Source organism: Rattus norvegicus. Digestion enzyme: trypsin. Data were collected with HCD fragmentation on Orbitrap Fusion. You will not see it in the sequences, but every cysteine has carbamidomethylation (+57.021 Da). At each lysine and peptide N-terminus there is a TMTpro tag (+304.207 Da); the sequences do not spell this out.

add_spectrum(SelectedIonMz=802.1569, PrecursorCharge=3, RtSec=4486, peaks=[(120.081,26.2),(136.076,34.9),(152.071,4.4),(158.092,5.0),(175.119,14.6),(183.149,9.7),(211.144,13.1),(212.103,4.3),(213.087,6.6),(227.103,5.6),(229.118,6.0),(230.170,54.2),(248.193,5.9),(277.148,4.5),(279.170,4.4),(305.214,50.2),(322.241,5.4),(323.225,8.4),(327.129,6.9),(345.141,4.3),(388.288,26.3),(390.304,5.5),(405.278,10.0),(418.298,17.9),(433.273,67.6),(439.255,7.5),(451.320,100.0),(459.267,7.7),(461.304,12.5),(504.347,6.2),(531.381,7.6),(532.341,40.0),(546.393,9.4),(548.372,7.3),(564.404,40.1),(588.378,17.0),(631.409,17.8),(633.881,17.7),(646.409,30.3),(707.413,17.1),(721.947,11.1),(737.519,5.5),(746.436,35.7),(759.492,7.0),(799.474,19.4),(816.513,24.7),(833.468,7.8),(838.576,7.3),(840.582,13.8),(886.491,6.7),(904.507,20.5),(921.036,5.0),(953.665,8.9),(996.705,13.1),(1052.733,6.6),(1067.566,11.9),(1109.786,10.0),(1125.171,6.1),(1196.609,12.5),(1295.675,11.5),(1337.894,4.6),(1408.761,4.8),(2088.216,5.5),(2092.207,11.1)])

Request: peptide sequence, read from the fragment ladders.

Since the precursor at m/z 802.1569 has charge 3+, its neutral mass is 2403.449 Da.

For the y series, read from the C-terminus and start from water plus a proton (19.018):
y1 451.320: +432.302 = K(+304.21)
y2 564.404: +113.084 = L/I
y3 996.705: +432.301 = K(+304.21)
y4 1109.786: +113.081 = L/I
y6 1337.894: +228.108 = a gap that fits D + L/I, or E + V, or M + P (order open)
Last y ion to whole peptide (MH+): 1066.56 = a gap of unknown composition

b ions: N-terminus first, starting mass one proton (1.007):
b1 433.273: +432.266 = Q with the terminal +304.21
b2 532.341: +99.068 = V
b3 631.409: +99.068 = V
b4 746.436: +115.027 = D
b5 833.468: +87.032 = S
b6 904.507: +71.039 = A
b7 1067.566: +163.059 = Y
b8 1196.609: +129.043 = E
b9 1295.675: +99.066 = V
b10 1408.761: +113.086 = L/I
From the last b ion up to MH+ less water: 977.68 = a gap of unknown composition

The assignment is QVVDSAYEVIKLK, and calculation gives its mass as 2403.456 Da. Caveat: nothing in these steps tells L from I.

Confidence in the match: almost certain
Interpreted peaks:
y1 451.320
b1 433.273
whole tag 305.214
y2 564.404
b2 532.341
b4 746.436
immonium Y 136.076
b6 904.507
b3 631.409
y3 996.705
b8 1196.609
b7 1067.566
b9 1295.675
a1 405.278
y4 1109.786
y2-H2O 546.393
b5 833.468
b6-H2O 886.491
a2 504.347
int EV 229.118
b11(2+) 921.036
b10 1408.761
y6 1337.894